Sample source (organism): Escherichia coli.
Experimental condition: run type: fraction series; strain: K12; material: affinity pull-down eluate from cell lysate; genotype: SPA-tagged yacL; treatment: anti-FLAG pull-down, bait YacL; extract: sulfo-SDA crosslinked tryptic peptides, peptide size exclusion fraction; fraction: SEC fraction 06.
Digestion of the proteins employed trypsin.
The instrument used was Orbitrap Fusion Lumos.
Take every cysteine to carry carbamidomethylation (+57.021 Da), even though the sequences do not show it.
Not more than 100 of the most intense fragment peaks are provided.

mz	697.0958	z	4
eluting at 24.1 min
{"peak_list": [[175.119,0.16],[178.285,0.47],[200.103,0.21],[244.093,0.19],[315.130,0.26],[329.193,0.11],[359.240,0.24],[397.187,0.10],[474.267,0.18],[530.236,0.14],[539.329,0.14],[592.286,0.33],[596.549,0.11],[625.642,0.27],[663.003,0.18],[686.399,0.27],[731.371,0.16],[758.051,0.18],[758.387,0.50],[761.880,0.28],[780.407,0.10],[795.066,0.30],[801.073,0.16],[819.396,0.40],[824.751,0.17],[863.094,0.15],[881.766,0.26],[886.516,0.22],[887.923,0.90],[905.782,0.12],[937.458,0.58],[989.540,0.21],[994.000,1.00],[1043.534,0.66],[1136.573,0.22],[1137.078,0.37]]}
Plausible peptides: {"AAGDAQWVLVHDAARPCLHQDDLAR": "99%"}
Modified residues: only the fixed ones
Monoisotopic mass: 2784.3514 Da
Mass error: +1.0 ppm
Bond coverage: 13 of 24
Protein match: 2-C-methyl-D-erythritol 4-phosphate cytidylyltransferase (ispD, Q8X7Y4)
Protein's organism: Escherichia coli
Neutral mass: 2784.354 Da
Assignments: {"y1": 175.119, "b3": 200.103, "QD internal": 244.093, "b4": 315.130, "y3": 359.240, "y4": 474.267, "y15+++": 592.286, "y17+++": 663.003, "y19+++": 758.051, "y13++": 761.880, "y14++": 819.396, "y23+++": 881.766, "y15++": 887.923, "y16++": 937.458, "y17++": 994.000, "y18++": 1043.534, "y19++": 1136.573, "y19++ M+1": 1137.078}